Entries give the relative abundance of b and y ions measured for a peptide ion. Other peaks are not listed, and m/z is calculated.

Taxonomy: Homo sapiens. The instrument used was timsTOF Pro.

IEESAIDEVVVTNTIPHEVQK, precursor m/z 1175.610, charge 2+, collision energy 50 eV
374.240  87 y3 / 459.209  38 b4 / 503.282  43 y4 / 530.246  68 b5 / 643.330  33 b6 / 737.394  54 y6
758.357  49 b7 / 850.478  92 y7 / 887.399  91 b8 / 951.526  32 y8 / 986.468  100 b9 / 1085.536  33 b10
1166.616  70 y10 / 1265.685  30 y11 / 1364.753  13 y12

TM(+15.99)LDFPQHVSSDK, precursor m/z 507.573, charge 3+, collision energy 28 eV
349.172  66 y3 / 436.204  89 y4 / 449.225  55 y8²⁺ / 535.272  43 y5 / 580.273  64 y10²⁺ / 636.815  54 y11²⁺
672.331  39 y6 / 721.323  21 b6 / 800.390  100 y7 / 897.442  49 y8

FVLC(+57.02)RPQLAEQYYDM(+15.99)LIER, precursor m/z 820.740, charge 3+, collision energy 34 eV
247.144  63 b2 / 304.162  38 y2 / 339.186  90 y5²⁺ / 360.228  32 b3 / 387.210  32 b6²⁺ / 417.246  58 y3
451.239  52 b7²⁺ / 478.231  49 y7²⁺ / 507.781  67 b8²⁺ / 520.259  26 b4 / 530.330  58 y4 / 543.300  74 b9²⁺
559.763  27 y8²⁺ / 607.821  77 b10²⁺ / 623.792  40 y9²⁺ / 671.850  85 b11²⁺ / 676.360  52 b5 / 677.365  89 y5
753.382  41 b12²⁺ / 792.392  70 y6 / 892.427  47 b14²⁺ / 892.930  20 y14²⁺ / 901.471  28 b7 / 955.455  49 y7
970.980  7 y15²⁺ / 1014.555  34 b8 / 1022.487  8 b16²⁺ / 1050.996  100 y16²⁺ / 1079.029  51 b17²⁺ / 1085.592  33 b9
1107.538  83 y17²⁺ / 1118.519  40 y8 / 1157.072  26 y18²⁺ / 1214.635  24 b10 / 1246.577  56 y9 / 1342.694  16 b11
1375.620  19 y10 / 1505.757  15 b12

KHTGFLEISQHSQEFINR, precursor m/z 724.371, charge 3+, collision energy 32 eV
266.161  60 b2 / 289.162  100 y2 / 367.209  88 b3 / 447.227  49 y7²⁺ / 507.274  72 b9²⁺ / 515.757  52 y8²⁺
549.314  44 y4 / 571.304  96 b10²⁺ / 623.302  62 y10²⁺ / 639.833  54 b11²⁺ / 678.357  53 y5 / 679.844  43 y11²⁺
800.908  74 y13²⁺ / 893.448  52 y7 / 902.952  67 y15²⁺ / 926.509  42 b8 / 953.476  59 y16²⁺ / 1013.541  10 b9
1022.006  10 y17²⁺ / 1030.506  13 y8 / 1245.597  10 y10 / 1358.681  30 y11

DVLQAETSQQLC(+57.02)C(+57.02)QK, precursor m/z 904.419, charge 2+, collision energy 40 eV
435.202  68 y3 / 456.245  81 b4 / 527.282  100 b5 / 595.233  27 y4 / 656.325  36 b6 / 708.317  40 y5
757.373  59 b7 / 836.375  93 y6 / 964.434  53 y7 / 1051.466  16 y8 / 1213.606  52 b11 / 1281.556  45 y10

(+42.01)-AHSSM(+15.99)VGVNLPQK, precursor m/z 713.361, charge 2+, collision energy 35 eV
251.114  85 b2 / 275.171  58 y2 / 338.146  27 b3 / 372.224  100 y3 / 425.178  34 b4 / 485.308  25 y4
572.213  36 b5 / 599.351  51 y5 / 671.282  27 b6 / 698.420  20 y6 / 728.303  36 b7 / 755.441  26 y7
827.372  39 b8 / 854.509  8 y8 / 941.415  17 b9 / 1001.545  29 y9 / 1054.499  15 b10 / 1088.577  30 y10
1151.551  18 b11 / 1175.609  19 y11 / 1279.610  6 b12

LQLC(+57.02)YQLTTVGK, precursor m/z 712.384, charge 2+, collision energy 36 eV
242.150  100 b2 / 303.203  60 y3 / 355.234  59 b3 / 404.250  39 y4 / 505.298  73 y5 / 515.265  25 b4
618.382  61 y6 / 678.328  27 b5 / 746.441  64 y7 / 806.387  12 b6 / 909.504  60 y8 / 919.471  13 b7
1020.518  12 b8 / 1069.535  68 y9 / 1182.619  76 y10 / 1310.677  15 y11

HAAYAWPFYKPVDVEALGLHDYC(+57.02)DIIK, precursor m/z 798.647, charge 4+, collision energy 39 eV
209.103  54 b2 / 260.197  34 y2 / 280.140  24 b3 / 350.664  32 b6²⁺ / 373.281  27 y3 / 399.190  33 b7²⁺
443.204  15 b4 / 472.724  28 b8²⁺ / 488.308  30 y4 / 514.241  63 b5 / 532.247  77 y8²⁺ / 617.300  29 y10²⁺
648.339  34 y5 / 700.320  100 b6 / 709.361  42 y12²⁺ / 773.882  5 y13²⁺ / 797.373  20 b7 / 811.402  28 y6
880.930  35 y15²⁺ / 923.452  42 b16²⁺ / 926.429  43 y7 / 930.464  22 y16²⁺ / 944.441  39 b8 / 978.990  82 y17²⁺
979.994  24 b17²⁺ / 1008.504  40 b18²⁺ / 1043.038  12 y18²⁺ / 1063.488  31 y8 / 1065.046  17 b19²⁺ / 1107.505  18 b9
1124.570  12 y19²⁺ / 1133.576  23 b20²⁺ / 1176.572  5 y9 / 1233.593  22 y10 / 1235.600  24 b10 / 1272.621  11 b22²⁺
1339.670  20 y22²⁺ / 1346.677  18 y11 / 1410.150  14 b24²⁺

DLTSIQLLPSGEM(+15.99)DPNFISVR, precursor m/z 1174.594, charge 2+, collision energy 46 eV
229.118  52 b2 / 274.187  20 y2 / 361.219  33 y3 / 417.198  9 b4 / 474.303  28 y4 / 530.282  50 b5
621.372  11 y5 / 658.341  27 b6 / 735.415  4 y6 / 771.425  54 b7 / 832.468  20 y7 / 884.509  100 b8
947.495  25 y8 / 981.562  8 b9 / 1068.594  12 b10 / 1094.530  22 y9 / 1280.594  9 y11 / 1464.679  31 y13
1516.720  21 b14 / 1577.763  4 y14